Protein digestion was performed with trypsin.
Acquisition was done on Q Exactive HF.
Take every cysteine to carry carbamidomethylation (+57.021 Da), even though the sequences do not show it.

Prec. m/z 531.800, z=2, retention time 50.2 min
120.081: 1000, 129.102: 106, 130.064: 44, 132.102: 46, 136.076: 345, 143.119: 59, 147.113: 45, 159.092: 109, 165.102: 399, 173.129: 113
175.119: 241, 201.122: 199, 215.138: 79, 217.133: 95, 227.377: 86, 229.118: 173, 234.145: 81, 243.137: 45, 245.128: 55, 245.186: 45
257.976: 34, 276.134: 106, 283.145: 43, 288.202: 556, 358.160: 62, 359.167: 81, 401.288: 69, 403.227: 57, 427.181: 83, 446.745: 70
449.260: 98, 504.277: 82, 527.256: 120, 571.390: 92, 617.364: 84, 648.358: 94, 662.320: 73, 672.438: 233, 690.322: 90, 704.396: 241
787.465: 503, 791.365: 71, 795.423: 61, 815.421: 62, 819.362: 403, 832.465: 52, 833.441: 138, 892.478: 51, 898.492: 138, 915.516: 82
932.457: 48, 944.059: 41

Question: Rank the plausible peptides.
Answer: FQDTGLLLR 0.99

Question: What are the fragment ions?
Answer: 120.081: Imm-F, 175.119: y1, 276.134: b2, 288.202: y2, 401.288: y3, 449.260: y8-H2O++, 571.390: y5, 672.438: y6, 787.465: y7, 898.492: y8-NH3, 915.516: y8

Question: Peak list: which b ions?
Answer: b2.